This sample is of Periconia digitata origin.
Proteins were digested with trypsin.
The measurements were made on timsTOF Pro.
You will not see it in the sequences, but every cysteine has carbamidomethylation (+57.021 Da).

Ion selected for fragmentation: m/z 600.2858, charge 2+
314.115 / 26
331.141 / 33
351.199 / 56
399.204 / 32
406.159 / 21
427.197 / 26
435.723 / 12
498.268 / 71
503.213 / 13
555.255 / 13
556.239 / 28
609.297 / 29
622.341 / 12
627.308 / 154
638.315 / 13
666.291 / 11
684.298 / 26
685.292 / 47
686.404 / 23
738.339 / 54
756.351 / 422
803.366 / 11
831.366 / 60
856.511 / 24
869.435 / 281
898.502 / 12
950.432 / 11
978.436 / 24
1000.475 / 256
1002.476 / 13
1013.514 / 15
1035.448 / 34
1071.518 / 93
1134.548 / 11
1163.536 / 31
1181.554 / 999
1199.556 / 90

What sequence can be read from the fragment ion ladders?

The neutral mass is 1198.557 Da for the 2+ precursor at m/z 600.2858.

The y series goes from the C-terminus, and its starting value is water plus a proton (19.018):
y? 351.199: +332.181 = residues left unassigned
y? 498.268: +147.069 = F
y? 627.308: +129.040 = E
y? 756.351: +129.043 = E
y? 869.435: +113.084 = L/I
y? 1000.475: +131.040 = M
y? 1071.518: +71.043 = A
Delta (MH+ - last y): 128.05 = Q

Partial sequence: QAMLEEF[332.181]. Each L may be isoleucine.

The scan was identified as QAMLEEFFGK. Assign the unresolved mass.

332.181 Da is FGK, whose residues add up to 332.185.
Calculated mass 1198.569 Da; observed 1198.557 Da.

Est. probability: 99%
Fragment ions: y6 756.351, y7 869.435, y8 1000.475, y5 627.308, y9 1071.518, y4 498.268, b7-H2O 831.366, y3 351.199, y6-H2O 738.339, b9-H2O 1035.448, b3 331.141, y5-H2O 609.297, b5-NH3 556.239, b6-H2O 684.298, b3-NH3 314.115, b4-NH3 427.197, b8-H2O 978.436, internal-EEF 406.159, internal-MLEE 503.213, b5-H2O 555.255